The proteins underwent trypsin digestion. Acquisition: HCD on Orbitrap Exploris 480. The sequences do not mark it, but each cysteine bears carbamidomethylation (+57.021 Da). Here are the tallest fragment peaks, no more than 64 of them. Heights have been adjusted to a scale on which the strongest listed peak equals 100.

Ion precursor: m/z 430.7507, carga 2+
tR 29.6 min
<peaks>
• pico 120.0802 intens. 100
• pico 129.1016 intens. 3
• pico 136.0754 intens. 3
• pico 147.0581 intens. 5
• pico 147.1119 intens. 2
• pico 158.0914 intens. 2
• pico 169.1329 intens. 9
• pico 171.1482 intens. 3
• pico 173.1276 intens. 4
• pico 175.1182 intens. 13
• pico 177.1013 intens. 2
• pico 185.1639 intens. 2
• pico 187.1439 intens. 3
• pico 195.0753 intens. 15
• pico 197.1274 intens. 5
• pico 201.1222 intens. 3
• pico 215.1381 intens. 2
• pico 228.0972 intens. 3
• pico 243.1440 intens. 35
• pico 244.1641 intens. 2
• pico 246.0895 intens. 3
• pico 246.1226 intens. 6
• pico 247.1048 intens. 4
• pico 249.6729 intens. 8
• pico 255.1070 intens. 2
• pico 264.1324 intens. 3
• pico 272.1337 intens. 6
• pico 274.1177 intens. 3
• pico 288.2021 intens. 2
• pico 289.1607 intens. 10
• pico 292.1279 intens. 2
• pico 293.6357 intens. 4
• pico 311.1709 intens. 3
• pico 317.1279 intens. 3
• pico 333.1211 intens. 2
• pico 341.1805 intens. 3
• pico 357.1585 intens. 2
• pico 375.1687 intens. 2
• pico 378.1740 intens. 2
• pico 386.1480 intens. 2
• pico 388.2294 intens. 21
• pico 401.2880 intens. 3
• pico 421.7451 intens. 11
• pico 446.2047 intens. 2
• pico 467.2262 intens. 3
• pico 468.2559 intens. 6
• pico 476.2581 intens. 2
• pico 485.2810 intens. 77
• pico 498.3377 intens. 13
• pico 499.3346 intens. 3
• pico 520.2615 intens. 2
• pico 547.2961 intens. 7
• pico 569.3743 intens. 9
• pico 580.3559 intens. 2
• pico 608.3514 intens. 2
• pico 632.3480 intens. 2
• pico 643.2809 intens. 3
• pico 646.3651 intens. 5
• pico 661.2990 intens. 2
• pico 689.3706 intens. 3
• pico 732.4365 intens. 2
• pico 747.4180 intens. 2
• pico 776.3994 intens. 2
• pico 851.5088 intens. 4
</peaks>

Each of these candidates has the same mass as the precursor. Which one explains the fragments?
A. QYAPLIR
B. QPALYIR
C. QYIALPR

Answer: A

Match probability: 90%
Assigned peaks: 175.1182 (y1), 288.2021 (y2), 401.2880 (y3), 498.3377 (y4), 249.6729 (y4++), 569.3743 (y5), 732.4365 (y6), 292.1279 (b2), 158.0914 (y1-NH3), 274.1177 (b2-H2O), 264.1324 (a2), 421.7451 (parent-H2O++), 136.0754 (imm(Y))